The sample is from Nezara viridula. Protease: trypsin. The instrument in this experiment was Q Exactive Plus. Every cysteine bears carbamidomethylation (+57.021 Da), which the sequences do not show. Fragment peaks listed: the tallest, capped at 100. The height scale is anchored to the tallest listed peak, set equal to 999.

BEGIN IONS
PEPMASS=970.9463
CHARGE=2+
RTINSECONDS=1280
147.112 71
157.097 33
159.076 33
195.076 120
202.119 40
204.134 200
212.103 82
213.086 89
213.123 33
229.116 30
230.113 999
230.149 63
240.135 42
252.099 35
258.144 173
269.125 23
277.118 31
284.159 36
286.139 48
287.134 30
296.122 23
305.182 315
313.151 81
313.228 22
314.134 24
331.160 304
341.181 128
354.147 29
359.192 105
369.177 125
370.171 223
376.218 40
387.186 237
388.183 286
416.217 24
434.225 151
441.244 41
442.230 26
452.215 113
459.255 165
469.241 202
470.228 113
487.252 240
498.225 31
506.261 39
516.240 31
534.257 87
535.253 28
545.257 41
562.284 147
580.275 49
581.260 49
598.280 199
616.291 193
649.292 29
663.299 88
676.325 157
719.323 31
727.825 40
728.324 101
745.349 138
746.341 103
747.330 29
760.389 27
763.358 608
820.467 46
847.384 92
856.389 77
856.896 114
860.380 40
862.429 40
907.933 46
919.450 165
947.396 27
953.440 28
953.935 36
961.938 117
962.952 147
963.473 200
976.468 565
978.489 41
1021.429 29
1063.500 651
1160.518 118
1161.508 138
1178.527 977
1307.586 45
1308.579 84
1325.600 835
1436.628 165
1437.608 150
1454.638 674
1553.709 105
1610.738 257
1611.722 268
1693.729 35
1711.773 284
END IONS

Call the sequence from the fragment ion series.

The precursor sits at m/z 970.9463 with charge 2+, so the neutral mass is 1939.878 Da.

y series, read from the C-terminus, beginning at water plus a proton (19.018):
y1 147.112: +128.094 = K
y2 204.134: +57.022 = G
y3 305.182: +101.048 = T
y4 434.225: +129.043 = E
y5 562.284: +128.059 = Q
y6 676.325: +114.041 = N
y8 862.429: +186.104 = tentatively S + V, order unknown
y9 919.450: +57.021 = G
y10 976.468: +57.018 = G
y11 1063.500: +87.032 = S
y13 1325.600: +262.100 = tentatively D + F, or M + M, order unknown
y14 1454.638: +129.038 = E
y15 1553.709: +99.071 = V
y16 1610.738: +57.029 = G
y17 1711.773: +101.035 = T
What is left from the last y ion to MH+: 229.11 = tentatively Q + T, order unknown

For the b series, read from the N-terminus and start from a proton (1.007):
b2 230.113: +229.106 = tentatively Q + T, order unknown
b3 331.160: +101.047 = T
b4 388.183: +57.023 = G
b5 487.252: +99.069 = V
b6 616.291: +129.039 = E
b7 763.358: +147.067 = F
b ion 1178.527: +415.169 = a gap (residues unknown)

b 763.358 plus y 1063.500 differs from the neutral mass plus two protons by 115.03 = possibly D
b 1178.527 plus y 862.429 differs from the neutral mass plus two protons by 99.06 = V
b 1178.527 plus y 676.325 differs from the neutral mass plus two protons by 87.04 = S

Partial sequence: (229.106 Da)TGVEF(115.03 Da)SGGVSNQETGK.

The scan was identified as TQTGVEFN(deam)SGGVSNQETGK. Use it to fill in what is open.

TQ accounts for the 229.106 gap (calc. 229.106).
N(deam) accounts for the 115.03 gap (calc. 115.027).
Its calculated mass is 1939.876 Da, and the precursor gives 1939.878.

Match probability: 0.99
Fragment ions: [(230.113, "b2"), (1178.527, "b12"), (1325.600, "y13"), (1454.638, "y14"), (1063.500, "y11"), (763.358, "b7"), (976.468, "y10"), (305.182, "y3"), (331.160, "b3"), (388.183, "b4"), (1711.773, "y17"), (1610.738, "y16"), (487.252, "b5"), (387.186, "int TGVE"), (370.171, "b4-18"), (469.241, "b5-18"), (204.134, "y2"), (598.280, "b6-18"), (616.291, "b6"), (258.144, "int TGV"), (1436.628, "y14-18"), (919.450, "y9"), (459.255, "a5"), (676.325, "y6"), (434.225, "y4"), (1437.608, "y14-17"), (562.284, "y5"), (745.349, "b7-18"), (1161.508, "b12-17"), (1160.518, "b12-18"), (961.938, "precursor-18^2+"), (856.896, "y17^2+ M+1"), (470.228, "b5-17"), (1553.709, "y15"), (746.341, "b7-17"), (847.384, "y17-18^2+"), (213.086, "b2-17"), (663.299, "y13^2+"), (1308.579, "y13-17"), (212.103, "b2-18"), (313.151, "b3-18"), (856.389, "y17^2+"), (147.112, "y1"), (581.260, "y12-17^2+"), (286.139, "int GVE"), (1307.586, "y13-18"), (240.135, "int TGV-18"), (545.257, "y5-17"), (860.380, "b8-18"), (727.825, "y14^2+"), (202.119, "a2"), (862.429, "y8"), (159.076, "int TG"), (157.097, "int GV"), (277.118, "int EF"), (287.134, "int QTG"), (229.116, "int VE"), (947.396, "b9-18"), (416.217, "y4-18"), (314.134, "b3-17"), (269.125, "int QTG-18")]